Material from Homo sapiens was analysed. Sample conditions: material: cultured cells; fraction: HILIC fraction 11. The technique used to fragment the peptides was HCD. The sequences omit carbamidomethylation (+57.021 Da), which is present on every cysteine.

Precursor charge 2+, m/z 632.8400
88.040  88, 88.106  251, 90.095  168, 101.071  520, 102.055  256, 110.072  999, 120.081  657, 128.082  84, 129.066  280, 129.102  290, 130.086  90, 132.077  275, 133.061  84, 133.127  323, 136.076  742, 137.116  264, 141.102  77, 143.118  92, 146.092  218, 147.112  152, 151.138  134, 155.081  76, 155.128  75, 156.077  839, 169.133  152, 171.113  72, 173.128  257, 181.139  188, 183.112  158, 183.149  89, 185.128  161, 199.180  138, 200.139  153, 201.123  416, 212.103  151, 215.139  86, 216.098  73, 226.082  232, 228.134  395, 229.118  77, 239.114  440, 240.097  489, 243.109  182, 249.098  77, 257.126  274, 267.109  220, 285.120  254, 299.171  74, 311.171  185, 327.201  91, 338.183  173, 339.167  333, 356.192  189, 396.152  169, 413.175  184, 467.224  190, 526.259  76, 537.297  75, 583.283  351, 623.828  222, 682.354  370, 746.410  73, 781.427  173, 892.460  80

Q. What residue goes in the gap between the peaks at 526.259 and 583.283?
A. A difference of 57.024 is observed; it matches glycine (G), residue mass 57.021.

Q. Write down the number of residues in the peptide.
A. 11 residues long.

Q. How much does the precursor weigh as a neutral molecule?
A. 1263.665 Da [(m/z − 1.00728) × 2].

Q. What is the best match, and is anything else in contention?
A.
  QQVQVVGLQEH | 0.99

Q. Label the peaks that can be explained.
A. a1 = 101.07, immonium E = 102.06, immonium H = 110.07, int GL-CO = 143.12, y1 = 156.08, int GL = 171.11, int QV-CO = 200.14, int QV = 228.13, b2-H2O = 239.11, b2-NH3 = 240.10, b2 = 257.13, y2-H2O = 267.11, y2 = 285.12, int GLQ = 299.17, int VQV = 327.20, b3-H2O = 338.18, b3-NH3 = 339.17, b3 = 356.19, y3-NH3 = 396.15, y3 = 413.18, b4-NH3 = 467.22, y4 = 526.26, y5 = 583.28, p-H2O^2 = 623.83, y6 = 682.35, y7 = 781.43, y8-NH3 = 892.46